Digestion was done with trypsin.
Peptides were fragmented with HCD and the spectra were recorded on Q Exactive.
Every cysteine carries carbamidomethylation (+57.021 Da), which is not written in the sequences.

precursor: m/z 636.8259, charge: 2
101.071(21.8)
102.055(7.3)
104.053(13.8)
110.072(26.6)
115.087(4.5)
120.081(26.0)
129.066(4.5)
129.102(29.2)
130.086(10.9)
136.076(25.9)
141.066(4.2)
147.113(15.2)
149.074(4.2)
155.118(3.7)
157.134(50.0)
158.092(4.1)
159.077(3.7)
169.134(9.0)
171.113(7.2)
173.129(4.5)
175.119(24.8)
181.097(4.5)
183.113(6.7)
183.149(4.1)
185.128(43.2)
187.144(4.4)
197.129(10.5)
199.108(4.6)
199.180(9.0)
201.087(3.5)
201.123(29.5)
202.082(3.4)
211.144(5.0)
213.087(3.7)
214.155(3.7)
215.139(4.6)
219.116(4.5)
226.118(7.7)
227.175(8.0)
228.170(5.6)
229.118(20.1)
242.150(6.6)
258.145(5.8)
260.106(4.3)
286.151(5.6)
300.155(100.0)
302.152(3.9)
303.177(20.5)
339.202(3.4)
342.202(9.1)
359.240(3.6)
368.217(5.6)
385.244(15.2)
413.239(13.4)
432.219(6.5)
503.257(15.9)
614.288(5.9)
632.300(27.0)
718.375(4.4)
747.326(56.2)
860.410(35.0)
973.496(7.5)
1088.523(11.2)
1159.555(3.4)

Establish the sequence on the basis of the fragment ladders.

The precursor appears at m/z 636.8259 with charge 2+; its neutral mass is 1271.637 Da.

y ions in order from the C-terminus, measured from water plus a proton (19.018):
y1 175.119: +156.101 = R
y2 303.177: +128.058 = Q
y3 432.219: +129.042 = E
y4 503.257: +71.038 = A
y5 632.300: +129.043 = E
y6 747.326: +115.026 = D
y7 860.410: +113.084 = L/I
y8 973.496: +113.086 = L/I
y9 1088.523: +115.027 = D
y10 1159.555: +71.032 = A
Delta mass, final y ion to intact peptide (MH+): 113.09 = L/I

b ladder, starting at 1.007 for a proton, read from the N-terminus:
b2 185.128: +184.121 = tentatively A + L/I, order unknown
b3 300.155: +115.027 = D
b4 413.239: +113.084 = L/I

LADLLDEAEQR, calculated mass 1271.636 Da, is the peptide that was matched. Telling L from I takes more than these masses.

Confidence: firm, 99%
Annotation: 175.119 -> y_1+, 303.177 -> y_2+, 432.219 -> y_3+, 503.257 -> y_4+, 632.300 -> y_5+, 747.326 -> y_6+, 860.410 -> y_7+, 973.496 -> y_8+, 1088.523 -> y_9+, 1159.555 -> y_10+, 185.128 -> b_2+, 300.155 -> b_3+, 413.239 -> b_4+, 158.092 -> y_1-NH3+, 286.151 -> y_2-NH3+, 614.288 -> y_5-H2O+, 157.134 -> a_2+, 385.244 -> a_4+, 199.180 -> internal LL-CO, 201.087 -> internal EA, 201.123 -> internal DL-CO, 227.175 -> internal LL, 229.118 -> internal DL, 342.202 -> internal DLL, 101.071 -> Q immonium, 102.055 -> E immonium